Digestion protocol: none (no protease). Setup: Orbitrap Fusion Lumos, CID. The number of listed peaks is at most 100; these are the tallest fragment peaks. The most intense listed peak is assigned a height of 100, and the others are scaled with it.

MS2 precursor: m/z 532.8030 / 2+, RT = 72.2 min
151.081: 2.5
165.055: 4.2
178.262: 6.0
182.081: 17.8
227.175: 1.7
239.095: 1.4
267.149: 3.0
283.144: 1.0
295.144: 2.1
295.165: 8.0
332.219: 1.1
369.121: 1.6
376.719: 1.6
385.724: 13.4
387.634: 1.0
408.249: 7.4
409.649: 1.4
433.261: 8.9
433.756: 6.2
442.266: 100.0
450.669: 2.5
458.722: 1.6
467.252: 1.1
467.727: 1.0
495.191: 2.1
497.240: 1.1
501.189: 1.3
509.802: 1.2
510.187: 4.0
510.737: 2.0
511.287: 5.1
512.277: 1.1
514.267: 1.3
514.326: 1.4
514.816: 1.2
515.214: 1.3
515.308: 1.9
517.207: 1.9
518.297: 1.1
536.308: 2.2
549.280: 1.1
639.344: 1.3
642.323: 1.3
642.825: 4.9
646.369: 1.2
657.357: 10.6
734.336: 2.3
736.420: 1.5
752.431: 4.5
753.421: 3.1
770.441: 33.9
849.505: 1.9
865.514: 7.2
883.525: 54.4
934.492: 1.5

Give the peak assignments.
182.081: y1 +Y
295.165: y2 +L
408.249: y3 +L
536.308: y4 +Q
657.357: b6
770.441: b7 +L
883.525: b8 +L
518.297: y4-H2O
511.287: b5-H2O
512.277: b5-NH3
639.344: b6-H2O
752.431: b7-H2O
753.421: b7-NH3
865.514: b8-H2O
227.175: int. LL

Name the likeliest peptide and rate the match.
QLTSVQLLY - 0.99

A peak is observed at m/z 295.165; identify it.
The ion y2 accounts for m/z 295.165: the last 2 residues (LY), charge 1+.